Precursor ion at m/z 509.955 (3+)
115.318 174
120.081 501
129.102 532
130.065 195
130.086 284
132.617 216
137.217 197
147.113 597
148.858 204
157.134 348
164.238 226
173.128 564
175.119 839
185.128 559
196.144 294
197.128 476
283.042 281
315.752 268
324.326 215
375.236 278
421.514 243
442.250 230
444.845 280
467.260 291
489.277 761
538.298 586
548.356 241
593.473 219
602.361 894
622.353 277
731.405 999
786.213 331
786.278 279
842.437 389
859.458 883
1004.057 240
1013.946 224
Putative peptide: LAAAGATIQELNTVR
Confidence in the match: secure
Modifications: none
Calculated monoisotopic mass: 1526.8417 Da
Backbone bonds with an ion: 7 of 14
Protein: Glycerate kinase (GLYCTK, A0A671W8V3)
Taxon: Sparus aurata
Neutral mass: 1526.843 Da
Peak labels:
m/z 731.405: y6
m/z 602.361: y5
m/z 859.458: y7
m/z 175.119: y1
m/z 489.277: y4
m/z 538.298: b7-H2O
m/z 185.128: b2
m/z 842.437: y7-NH3
m/z 157.134: a2
m/z 375.236: y3

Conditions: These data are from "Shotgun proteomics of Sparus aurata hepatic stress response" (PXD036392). Sampled organism(s): Sparus aurata. Sample details: material: liver; trial: overcrowding; time: 54 days. Enzymatic digestion was performed using trypsin. Spectra from Q Exactive.